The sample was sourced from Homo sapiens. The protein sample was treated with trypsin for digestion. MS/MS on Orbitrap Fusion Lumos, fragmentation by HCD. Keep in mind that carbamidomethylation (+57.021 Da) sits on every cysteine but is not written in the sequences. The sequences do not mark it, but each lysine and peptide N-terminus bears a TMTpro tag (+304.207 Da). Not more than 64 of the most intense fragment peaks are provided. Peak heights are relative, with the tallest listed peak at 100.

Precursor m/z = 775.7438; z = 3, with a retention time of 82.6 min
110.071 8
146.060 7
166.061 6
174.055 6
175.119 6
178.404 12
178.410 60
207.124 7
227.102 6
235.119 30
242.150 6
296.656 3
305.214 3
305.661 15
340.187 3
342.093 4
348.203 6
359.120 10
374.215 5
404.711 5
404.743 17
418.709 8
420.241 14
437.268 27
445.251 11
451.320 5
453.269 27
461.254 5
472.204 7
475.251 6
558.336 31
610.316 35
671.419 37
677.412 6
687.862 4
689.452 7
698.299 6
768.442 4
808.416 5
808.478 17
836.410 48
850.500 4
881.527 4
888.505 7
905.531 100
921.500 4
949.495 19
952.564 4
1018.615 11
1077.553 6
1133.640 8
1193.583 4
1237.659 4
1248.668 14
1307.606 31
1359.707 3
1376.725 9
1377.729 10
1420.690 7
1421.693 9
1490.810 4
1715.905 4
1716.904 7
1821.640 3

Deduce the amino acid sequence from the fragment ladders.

For the precursor at m/z 775.7438 in charge state 3+, the neutral mass is 2324.210 Da.

Reading the y ions from the C-terminus, with water plus a proton (19.018) as the start:
y1 175.119: +156.101 = R
y3 374.215: +199.096 = perhaps A + Q (order unknown)
y4 445.251: +71.036 = A
y5 558.336: +113.085 = L/I
y6 671.419: +113.083 = L/I
y7 808.478: +137.059 = H
y8 905.531: +97.053 = P
y9 1018.615: +113.084 = L/I
y10 1133.640: +115.025 = D
y11 1248.668: +115.028 = D
y12 1376.725: +128.057 = Q
y? 1715.905: +339.180 = unidentified residues
Gap between the last y ion and the whole peptide (MH+): 609.31 = unidentified residues

Reading from the N-terminal end, the b series starts at a proton (1.007):
b1 420.241: +419.234 = D with the terminal +304.21
b2 610.316: +190.075 = W(+3.99)
b4 836.410: +226.094 = perhaps E + P (order unknown)
b5 949.495: +113.085 = L/I
b6 1077.553: +128.058 = Q
b8 1307.606: +230.053 = a gap consistent with D + D
b9 1420.690: +113.084 = L/I

What the steps support is DW[Trp->Kynurenin]<226.094>LQDDLPHLLA<199.096>R; they leave the rest open. Each L may be isoleucine.

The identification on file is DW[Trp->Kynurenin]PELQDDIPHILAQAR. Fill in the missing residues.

- PE: calculated 226.095, observed 226.094
- QA: calculated 199.096, observed 199.096
Calculated mass 2324.209 Da; observed 2324.210 Da.

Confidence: highly likely
What each peak is:
  905.53 y8
  836.41 b4
  671.42 y6
  610.32 b2
  558.34 y5
  1307.61 b8
  235.12 int PH
  453.27 y8++
  949.50 b5
  808.48 y7
  404.74 y7++
  420.24 b1
  1248.67 y11
  445.25 y4
  1018.62 y9
  1377.73 y12 iso1
  359.12 int QDD
  1376.73 y12
  1421.69 b9 iso1
  1133.64 y10
  110.07 immonium H
  472.20 int LQDD
  1716.90 y15 iso1
  888.51 y8-NH3
  207.12 int PH-CO
  1420.69 b9
  227.10 int PE
  348.20 int IPH
  698.30 int PELQDD
  1077.55 b6
  242.15 int LQ
  175.12 y1
  808.42 a4
  374.22 y3
  921.50 a5
  1715.91 y15
  1359.71 y12-NH3
  340.19 int PEL
  305.21 cleaved tag